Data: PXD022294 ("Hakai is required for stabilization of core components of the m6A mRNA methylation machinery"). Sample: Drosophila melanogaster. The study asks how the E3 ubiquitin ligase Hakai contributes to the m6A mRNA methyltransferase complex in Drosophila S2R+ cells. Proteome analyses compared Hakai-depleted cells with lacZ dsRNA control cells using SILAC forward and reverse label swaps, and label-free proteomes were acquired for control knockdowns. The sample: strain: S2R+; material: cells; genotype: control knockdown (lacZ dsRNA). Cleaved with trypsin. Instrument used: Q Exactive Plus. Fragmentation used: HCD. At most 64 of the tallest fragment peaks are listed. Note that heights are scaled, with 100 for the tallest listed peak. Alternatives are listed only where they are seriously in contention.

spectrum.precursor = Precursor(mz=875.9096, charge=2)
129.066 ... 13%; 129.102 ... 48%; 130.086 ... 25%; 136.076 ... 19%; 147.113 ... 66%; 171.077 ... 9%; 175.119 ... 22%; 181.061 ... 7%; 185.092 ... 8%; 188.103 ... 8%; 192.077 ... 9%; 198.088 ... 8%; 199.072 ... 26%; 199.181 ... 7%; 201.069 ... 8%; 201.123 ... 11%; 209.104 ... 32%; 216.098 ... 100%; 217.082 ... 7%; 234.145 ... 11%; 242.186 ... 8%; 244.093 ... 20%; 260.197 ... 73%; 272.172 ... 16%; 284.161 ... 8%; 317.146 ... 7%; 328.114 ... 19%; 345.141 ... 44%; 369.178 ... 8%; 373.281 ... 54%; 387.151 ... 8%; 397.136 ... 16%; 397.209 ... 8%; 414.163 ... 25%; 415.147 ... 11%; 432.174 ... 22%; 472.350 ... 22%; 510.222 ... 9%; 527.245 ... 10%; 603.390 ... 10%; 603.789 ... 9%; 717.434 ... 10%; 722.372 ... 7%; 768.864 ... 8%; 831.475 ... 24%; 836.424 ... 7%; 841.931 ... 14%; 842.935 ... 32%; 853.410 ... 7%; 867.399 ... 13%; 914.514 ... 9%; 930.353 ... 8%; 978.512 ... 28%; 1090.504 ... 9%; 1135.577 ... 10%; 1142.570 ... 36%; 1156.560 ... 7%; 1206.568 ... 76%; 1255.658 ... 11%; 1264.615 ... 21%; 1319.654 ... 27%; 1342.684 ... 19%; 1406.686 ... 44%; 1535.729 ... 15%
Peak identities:
y1 +K 147.113
y2 +L 260.197
y3 +I 373.281
y4 +V 472.350
y5 +M 603.390
y6 +N 717.434
y7 +N 831.475
y8 +M[Oxidation] 978.512
y9 +C[Nethylmaleimide] 1206.568
y9^2+ 603.789
y10 +L 1319.654
y11 +S 1406.686
y12 +E 1535.729
b2 +TN 216.098
b3 +E 345.141
b4 +S 432.174
y1-H2O 129.102
y1-NH3 130.086
y2-H2O 242.186
y8-CH4SO 914.514
y9-CH4SO 1142.570
y10-CH4SO 1255.658
y11-CH4SO 1342.684
b2-H2O 198.088
b2-NH3 199.072
b3-NH3 328.114
b4-H2O 414.163
b4-NH3 415.147
b5-H2O 527.245
a2 188.103
a3 317.146
prec-NH3^2+ 867.399
int. SL 201.123
int. ES 217.082
int. NE 244.093
Call: TNESLC[Nethylmaleimide]M[Oxidation]NNMVILK
Probability correct: 99%
Mods: N-ethylmaleimide on C6 and oxidation on M7 | Calculated monoisotopic mass: 1749.8100 Da | Mass error: -3.0 ppm | Share of listed intensity explained: 73% | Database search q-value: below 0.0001 | Order not fixed by the main ion series: T1-N2